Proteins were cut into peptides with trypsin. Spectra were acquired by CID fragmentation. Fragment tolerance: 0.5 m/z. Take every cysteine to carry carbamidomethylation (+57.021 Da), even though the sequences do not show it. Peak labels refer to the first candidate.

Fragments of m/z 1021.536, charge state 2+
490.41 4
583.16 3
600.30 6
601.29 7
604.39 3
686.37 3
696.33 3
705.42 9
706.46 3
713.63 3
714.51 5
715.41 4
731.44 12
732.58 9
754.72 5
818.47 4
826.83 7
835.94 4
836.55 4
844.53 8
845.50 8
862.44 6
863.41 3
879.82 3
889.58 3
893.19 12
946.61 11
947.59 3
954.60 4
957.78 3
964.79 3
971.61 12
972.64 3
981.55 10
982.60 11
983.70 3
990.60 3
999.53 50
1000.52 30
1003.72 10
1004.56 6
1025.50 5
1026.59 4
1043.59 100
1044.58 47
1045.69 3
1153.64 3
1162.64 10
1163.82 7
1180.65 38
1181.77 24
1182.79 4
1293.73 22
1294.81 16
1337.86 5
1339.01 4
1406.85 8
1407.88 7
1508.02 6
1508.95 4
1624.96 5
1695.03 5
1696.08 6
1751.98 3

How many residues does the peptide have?
Residues: 21.

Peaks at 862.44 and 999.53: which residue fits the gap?
For a gap of 137.09, the match is histidine (H), with residue mass 137.06.

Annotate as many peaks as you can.
490.41: y6 | 604.39: y7 | 705.42: y8 | 706.46: y8 iso1 | 731.44: b7-H2O | 818.47: y9 | 835.94: y17^2+ | 844.53: b8-H2O | 845.50: b8-NH3 | 862.44: b8 | 863.41: b8 iso1 | 889.58: y10 | 893.19: y18^2+ | 946.61: y11 | 947.59: y11 iso1 | 971.61: a9 | 981.55: b9-H2O | 982.60: b9-NH3 | 983.70: b9-NH3 iso1 | 999.53: b9 | 1000.52: b9 iso1 | 1025.50: y12-H2O | 1043.59: y12 | 1044.58: y12 iso1 | 1153.64: b11 | 1162.64: y13-H2O | 1163.82: y13-H2O iso1 | 1180.65: y13 | 1181.77: y13 iso1 | 1293.73: y14 | 1294.81: y14 iso1 | 1337.86: b13 | 1339.01: b13 iso1 | 1406.85: y15 | 1407.88: y15 iso1 | 1695.03: b17 | 1696.08: b17 iso1 | 1751.98: b18

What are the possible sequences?
SGLNYTILHPGALTNAAGSGK
How sure: 99%

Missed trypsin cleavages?
None present.